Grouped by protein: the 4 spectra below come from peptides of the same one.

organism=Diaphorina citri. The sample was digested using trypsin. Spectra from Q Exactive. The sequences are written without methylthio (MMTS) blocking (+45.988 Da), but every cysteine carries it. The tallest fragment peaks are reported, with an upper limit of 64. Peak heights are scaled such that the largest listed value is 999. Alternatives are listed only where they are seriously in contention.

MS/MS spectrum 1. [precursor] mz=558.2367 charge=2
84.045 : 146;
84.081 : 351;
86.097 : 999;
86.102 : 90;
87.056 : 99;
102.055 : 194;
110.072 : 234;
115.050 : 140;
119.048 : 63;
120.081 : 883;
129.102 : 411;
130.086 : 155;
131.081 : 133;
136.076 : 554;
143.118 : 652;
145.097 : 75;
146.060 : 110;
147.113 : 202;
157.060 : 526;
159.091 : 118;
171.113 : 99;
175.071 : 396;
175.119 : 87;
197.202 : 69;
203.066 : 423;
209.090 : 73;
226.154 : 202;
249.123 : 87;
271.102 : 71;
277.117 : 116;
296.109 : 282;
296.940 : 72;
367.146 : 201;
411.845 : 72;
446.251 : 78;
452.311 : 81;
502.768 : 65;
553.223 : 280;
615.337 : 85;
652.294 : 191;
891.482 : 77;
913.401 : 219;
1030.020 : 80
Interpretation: SDGGFVWACK
How sure: high, 99%
Not ruled out: none
Marked peaks: 147.113 (y1) | 296.109 (y2) | 367.146 (y3) | 553.223 (y4) | 652.294 (y5) | 913.401 (y8) | 203.066 (b2) | 129.102 (y1-H2O) | 130.086 (y1-NH3) | 175.071 (a2) | 84.081 (immonium K-NH3) | 120.081 (immonium F) | 159.091 (immonium W)

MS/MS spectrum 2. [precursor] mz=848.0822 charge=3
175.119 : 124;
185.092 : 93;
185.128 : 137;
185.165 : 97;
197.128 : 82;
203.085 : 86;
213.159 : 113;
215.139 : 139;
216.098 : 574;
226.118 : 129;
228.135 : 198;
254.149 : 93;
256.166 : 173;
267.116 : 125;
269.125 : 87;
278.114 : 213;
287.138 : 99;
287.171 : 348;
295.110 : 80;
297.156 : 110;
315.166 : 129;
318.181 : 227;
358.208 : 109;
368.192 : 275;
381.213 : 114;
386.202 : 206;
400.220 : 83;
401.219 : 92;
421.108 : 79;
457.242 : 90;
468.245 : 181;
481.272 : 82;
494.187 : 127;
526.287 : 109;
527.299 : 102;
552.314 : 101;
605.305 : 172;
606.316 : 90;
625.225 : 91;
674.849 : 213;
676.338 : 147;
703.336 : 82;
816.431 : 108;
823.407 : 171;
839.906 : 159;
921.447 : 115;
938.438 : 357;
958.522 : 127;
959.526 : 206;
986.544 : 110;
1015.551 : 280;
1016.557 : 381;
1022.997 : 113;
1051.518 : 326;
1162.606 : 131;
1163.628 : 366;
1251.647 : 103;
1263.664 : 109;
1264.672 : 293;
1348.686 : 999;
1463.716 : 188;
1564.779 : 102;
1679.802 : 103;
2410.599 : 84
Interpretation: SAGVALAMYNTDPSIIDFAHSSFK
How sure: high, 99%
Not ruled out: none
Marked peaks: 381.213 (y3) | 468.245 (y4) | 605.305 (y5) | 676.338 (y6) | 823.407 (y7) | 938.438 (y8) | 1051.518 (y9) | 1251.647 (y11) | 1348.686 (y12) | 674.849 (y12++) | 1463.716 (y13) | 1564.779 (y14) | 839.906 (y15++) | 921.447 (y16++) | 216.098 (b3) | 315.166 (b4) | 386.202 (b5) | 297.156 (b4-H2O) | 368.192 (b5-H2O) | 481.272 (b6-H2O) | 552.314 (b7-H2O) | 287.171 (a4) | 358.208 (a5) | 185.092 (int. PS) | 185.128 (int. AL) | 203.085 (int. AM) | 228.135 (int. AGV) | 256.166 (int. ALA) | 267.116 (int. MY-CO) | 278.114 (int. YN) | 295.110 (int. MY) | 494.187 (int. YNTD) | 526.287 (int. PSIID)

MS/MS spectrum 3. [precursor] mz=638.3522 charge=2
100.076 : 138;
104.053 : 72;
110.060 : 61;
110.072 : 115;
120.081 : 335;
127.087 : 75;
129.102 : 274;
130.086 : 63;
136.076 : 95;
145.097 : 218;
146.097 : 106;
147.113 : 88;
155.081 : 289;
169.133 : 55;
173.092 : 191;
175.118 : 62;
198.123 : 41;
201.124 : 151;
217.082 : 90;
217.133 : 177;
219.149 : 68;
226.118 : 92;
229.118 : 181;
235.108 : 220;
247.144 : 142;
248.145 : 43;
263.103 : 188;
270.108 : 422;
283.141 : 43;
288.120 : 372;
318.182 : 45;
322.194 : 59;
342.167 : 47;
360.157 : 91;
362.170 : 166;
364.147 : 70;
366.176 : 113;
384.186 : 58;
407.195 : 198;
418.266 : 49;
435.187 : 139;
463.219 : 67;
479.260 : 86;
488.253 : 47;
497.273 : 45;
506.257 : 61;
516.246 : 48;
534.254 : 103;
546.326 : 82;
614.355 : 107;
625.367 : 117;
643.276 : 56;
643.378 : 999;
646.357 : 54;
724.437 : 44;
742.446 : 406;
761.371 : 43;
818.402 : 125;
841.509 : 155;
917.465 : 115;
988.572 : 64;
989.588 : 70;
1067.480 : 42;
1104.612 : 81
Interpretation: ATDFVVPGAGTLK
How sure: high, 99%
Not ruled out: none
Marked peaks: 147.113 (y1) | 418.266 (y4) | 546.326 (y6) | 643.378 (y7) | 322.194 (y7++) | 742.446 (y8) | 841.509 (y9) | 173.092 (b2) | 288.120 (b3) | 435.187 (b4) | 534.254 (b5) | 129.102 (y1-H2O) | 130.086 (y1-NH3) | 625.367 (y7-H2O) | 724.437 (y8-H2O) | 155.081 (b2-H2O) | 270.108 (b3-H2O) | 516.246 (b5-H2O) | 145.097 (a2) | 407.195 (a4) | 506.257 (a5) | 217.082 (int. TD) | 219.149 (int. FV-CO) | 226.118 (int. PGA) | 235.108 (int. DF-CO) | 247.144 (int. FV) | 263.103 (int. DF) | 283.141 (int. PGAG) | 362.170 (int. DFV) | 364.147 (int. TDF) | 384.186 (int. PGAGT) | 463.219 (int. TDFV) | 497.273 (int. PGAGTL) | 120.081 (immonium F)

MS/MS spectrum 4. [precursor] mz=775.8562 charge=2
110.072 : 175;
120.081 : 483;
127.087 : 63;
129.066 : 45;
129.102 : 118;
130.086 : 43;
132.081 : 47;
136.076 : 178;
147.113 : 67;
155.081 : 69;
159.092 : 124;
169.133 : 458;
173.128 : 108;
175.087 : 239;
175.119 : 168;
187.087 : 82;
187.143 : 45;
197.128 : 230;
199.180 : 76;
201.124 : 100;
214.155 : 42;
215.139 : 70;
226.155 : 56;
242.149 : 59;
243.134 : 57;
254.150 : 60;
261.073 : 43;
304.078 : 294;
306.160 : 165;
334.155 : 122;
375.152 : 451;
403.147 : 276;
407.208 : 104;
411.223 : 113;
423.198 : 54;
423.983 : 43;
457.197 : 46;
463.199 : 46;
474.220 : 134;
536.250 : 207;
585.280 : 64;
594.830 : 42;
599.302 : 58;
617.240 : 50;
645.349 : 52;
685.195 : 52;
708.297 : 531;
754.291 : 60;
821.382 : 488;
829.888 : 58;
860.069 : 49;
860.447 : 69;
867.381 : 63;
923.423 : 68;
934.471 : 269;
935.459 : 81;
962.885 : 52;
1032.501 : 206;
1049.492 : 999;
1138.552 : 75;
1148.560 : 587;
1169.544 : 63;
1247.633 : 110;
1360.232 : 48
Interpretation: CGPVVDILGDEMTR
How sure: high, 99%
Not ruled out: none
Marked peaks: 175.119 (y1) | 407.208 (y3) | 536.250 (y4) | 708.297 (y6) | 821.382 (y7) | 934.471 (y8) | 1049.492 (y9) | 1148.560 (y10) | 1247.633 (y11) | 304.078 (b3) | 403.147 (b4) | 617.240 (b6) | 375.152 (a4) | 127.087 (int. GP-CO) | 155.081 (int. GP) | 169.133 (int. PV-CO) | 197.128 (int. PV) | 254.150 (int. GPV) | 411.223 (int. PVVD)

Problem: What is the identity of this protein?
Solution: Isocitrate dehydrogenase [NADP] (LOC103521675, A0A1S3DMV7).

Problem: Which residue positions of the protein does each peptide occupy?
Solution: CGPVVDILGDEMTR (6-19), ATDFVVPGAGTLK (140-152), SAGVALAMYNTDPSIIDFAHSSFK (172-195), SDGGFVWACK (258-267).

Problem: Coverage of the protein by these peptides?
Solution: covered=61; length=408 residues; coverage=15%